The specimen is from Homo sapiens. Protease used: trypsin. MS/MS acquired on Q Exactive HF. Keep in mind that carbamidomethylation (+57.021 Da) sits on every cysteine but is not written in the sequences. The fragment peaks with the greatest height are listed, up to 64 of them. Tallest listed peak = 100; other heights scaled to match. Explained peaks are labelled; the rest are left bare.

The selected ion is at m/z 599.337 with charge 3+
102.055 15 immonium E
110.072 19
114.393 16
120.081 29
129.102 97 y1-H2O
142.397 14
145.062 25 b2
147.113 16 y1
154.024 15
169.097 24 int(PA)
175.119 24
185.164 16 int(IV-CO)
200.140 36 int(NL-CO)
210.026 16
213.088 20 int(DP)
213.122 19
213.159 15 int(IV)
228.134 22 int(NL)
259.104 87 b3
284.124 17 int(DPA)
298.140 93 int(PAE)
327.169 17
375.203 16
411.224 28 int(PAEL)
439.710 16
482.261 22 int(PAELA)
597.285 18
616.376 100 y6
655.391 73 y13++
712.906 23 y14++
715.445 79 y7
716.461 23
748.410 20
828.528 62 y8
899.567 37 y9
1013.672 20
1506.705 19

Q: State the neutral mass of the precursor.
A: 1794.989 Da, where the mass equals 3 times (m/z − 1.00728).

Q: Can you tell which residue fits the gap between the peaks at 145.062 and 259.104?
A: The gap equals 114.042 and corresponds to asparagine (N), which has a residue mass of 114.043.

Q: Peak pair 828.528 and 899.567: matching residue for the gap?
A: The interval measures 71.039 and matches alanine (A), residue mass 71.037.

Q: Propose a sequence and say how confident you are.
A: SGNLDPAELAIVAAAQKK
How sure: 0.99

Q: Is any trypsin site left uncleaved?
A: 1 skipped, after K17.

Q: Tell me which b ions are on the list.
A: b2 and b3.

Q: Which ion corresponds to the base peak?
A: m/z 616.376: y6, the last 6 residues (AAAQKK), charge 1+.

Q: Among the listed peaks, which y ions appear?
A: y1, y6, y7, y8, y9, y13 and y14.